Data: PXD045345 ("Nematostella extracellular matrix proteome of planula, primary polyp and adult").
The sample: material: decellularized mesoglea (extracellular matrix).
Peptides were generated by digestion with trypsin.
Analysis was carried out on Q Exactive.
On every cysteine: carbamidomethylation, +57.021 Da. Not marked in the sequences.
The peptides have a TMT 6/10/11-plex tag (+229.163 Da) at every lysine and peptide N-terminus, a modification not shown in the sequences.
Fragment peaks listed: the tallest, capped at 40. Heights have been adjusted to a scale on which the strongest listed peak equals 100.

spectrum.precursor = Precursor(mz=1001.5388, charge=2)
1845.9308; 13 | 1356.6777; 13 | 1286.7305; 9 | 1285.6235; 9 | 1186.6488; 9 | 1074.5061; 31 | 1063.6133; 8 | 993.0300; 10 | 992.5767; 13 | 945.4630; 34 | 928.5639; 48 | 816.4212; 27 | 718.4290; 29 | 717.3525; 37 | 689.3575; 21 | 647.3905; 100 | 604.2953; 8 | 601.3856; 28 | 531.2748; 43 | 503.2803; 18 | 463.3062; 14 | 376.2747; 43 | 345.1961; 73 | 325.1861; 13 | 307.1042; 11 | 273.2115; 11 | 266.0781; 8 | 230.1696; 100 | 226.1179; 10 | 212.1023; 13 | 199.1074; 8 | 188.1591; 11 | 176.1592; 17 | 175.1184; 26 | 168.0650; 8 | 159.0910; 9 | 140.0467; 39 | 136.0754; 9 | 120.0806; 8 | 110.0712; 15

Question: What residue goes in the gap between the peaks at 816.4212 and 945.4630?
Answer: Gap 129.0418: glutamate (E), residue mass 129.0426.

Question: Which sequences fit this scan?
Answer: DWWVEEPLAPSSK (99%)

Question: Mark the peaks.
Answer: 376.2747 is y1 | 463.3062 is y2 | 647.3905 is y4 | 718.4290 is y5 | 928.5639 is y7 | 1186.6488 is y9 | 345.1961 is b1 | 531.2748 is b2 | 717.3525 is b3 | 816.4212 is b4 | 945.4630 is b5 | 1074.5061 is b6 | 503.2803 is a2 | 689.3575 is a3 | 993.0300 is p-NH3++ | 159.0910 is W immonium | 230.1696 is tag ion

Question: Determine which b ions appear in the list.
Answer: b1, b2, b3, b4, b5 and b6.

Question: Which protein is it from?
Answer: CCHC-type domain-containing protein (NEMVEDRAFT_v1g239690, A7RP21), residues 591 to 603.

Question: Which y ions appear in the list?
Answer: y1, y2, y4, y5, y7 and y9.

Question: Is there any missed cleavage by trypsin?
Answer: No, none.